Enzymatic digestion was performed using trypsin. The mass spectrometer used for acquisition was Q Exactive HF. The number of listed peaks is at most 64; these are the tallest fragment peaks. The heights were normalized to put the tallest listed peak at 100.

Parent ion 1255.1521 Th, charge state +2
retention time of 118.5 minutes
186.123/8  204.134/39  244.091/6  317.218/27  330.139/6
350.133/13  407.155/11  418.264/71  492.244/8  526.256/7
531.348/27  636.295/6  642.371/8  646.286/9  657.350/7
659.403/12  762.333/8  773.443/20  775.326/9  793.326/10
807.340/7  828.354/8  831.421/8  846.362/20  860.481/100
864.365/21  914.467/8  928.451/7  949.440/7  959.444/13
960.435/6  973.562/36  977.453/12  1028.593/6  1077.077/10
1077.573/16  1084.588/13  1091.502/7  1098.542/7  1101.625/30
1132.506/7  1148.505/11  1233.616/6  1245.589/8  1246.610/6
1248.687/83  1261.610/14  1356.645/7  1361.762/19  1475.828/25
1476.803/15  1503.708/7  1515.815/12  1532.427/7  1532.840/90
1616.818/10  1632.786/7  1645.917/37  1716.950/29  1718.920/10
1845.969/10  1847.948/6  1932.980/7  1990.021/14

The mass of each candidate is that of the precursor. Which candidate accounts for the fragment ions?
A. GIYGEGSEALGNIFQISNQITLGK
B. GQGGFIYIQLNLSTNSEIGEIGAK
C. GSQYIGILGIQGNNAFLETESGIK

The answer is A. The counts of b and y ions that match are 21 for A, 1 for B and 1 for C.

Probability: 0.99
Ions assigned:
186.12 → y2-H2O+
204.13 → y2+
244.09 → int GEG
317.22 → y3+
330.14 → int SNQ
350.13 → int YGE
407.16 → int YGEG
418.26 → y4+
531.35 → y5+
642.37 → y6-NH3+
646.29 → b7-H2O+
659.40 → y6+
773.44 → y7+
775.33 → b8-H2O+
793.33 → b8+
846.36 → b9-H2O+
860.48 → y8+
864.37 → b9+
959.44 → b10-H2O+
973.56 → y9+
977.45 → b10+
1084.59 → y10-NH3+
1101.63 → y10+
1148.51 → b12+
1246.61 → p-NH3++
1248.69 → y11+
1261.61 → b13+
1361.76 → y12+
1475.83 → y13+
1515.82 → y14-NH3+
1532.84 → y14+
1632.79 → b16-NH3+
1645.92 → y15+
1716.95 → y16+
1845.97 → y17+
1990.02 → y19+